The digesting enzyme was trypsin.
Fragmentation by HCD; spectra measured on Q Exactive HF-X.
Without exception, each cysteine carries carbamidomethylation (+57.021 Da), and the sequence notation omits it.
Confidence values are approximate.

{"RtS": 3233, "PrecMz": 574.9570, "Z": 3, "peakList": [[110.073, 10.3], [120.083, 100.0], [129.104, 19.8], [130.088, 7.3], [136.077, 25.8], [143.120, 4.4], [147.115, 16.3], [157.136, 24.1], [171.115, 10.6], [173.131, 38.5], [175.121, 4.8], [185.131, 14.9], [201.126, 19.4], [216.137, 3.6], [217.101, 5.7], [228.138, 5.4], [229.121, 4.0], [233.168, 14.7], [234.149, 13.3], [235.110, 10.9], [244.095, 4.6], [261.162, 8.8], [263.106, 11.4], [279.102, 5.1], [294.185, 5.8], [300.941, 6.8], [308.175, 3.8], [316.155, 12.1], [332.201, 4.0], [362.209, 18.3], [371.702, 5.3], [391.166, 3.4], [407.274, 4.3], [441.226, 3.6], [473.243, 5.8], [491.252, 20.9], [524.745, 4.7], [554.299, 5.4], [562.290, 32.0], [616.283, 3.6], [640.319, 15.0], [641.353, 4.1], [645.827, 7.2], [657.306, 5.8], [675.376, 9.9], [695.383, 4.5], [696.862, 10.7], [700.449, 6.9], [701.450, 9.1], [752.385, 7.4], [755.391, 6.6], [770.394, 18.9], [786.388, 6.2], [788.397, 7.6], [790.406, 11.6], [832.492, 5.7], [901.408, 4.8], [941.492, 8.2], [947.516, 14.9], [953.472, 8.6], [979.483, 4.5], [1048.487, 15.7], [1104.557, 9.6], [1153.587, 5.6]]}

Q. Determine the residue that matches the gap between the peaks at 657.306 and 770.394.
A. The observed gap, 113.088, agrees with the residue mass of leucine or isoleucine (L/I), 113.084.

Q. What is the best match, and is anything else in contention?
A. FDGIHSIYDLAEGASK (confident)

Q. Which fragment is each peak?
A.
110.073 imm(H)
120.083 imm(F)
129.104 y1-H2O
130.088 y1-NH3
136.077 imm(Y)
147.115 y1
157.136 int(LA-CO)
173.131 int(SI-CO)
185.131 int(LA)
201.126 int(SI)
216.137 y2-H2O
229.121 int(DL)
234.149 y2
235.110 a2
263.106 b2
279.102 int(YD)
308.175 int(GIH)
362.209 y4
473.243 y5-H2O
491.252 y5
524.745 b9^2
562.290 y6
645.827 y12^2
657.306 b6
675.376 y7
752.385 b7-H2O
770.394 b7
788.397 y15^2
790.406 y8
953.472 y9
1048.487 b9
1153.587 y11
Probable co-eluting peptide: IGADFLYSVNSLHER [z=3] - b2 171.115, y1 175.121, y3 441.226, y6 755.391, y8 941.492, y9 1104.557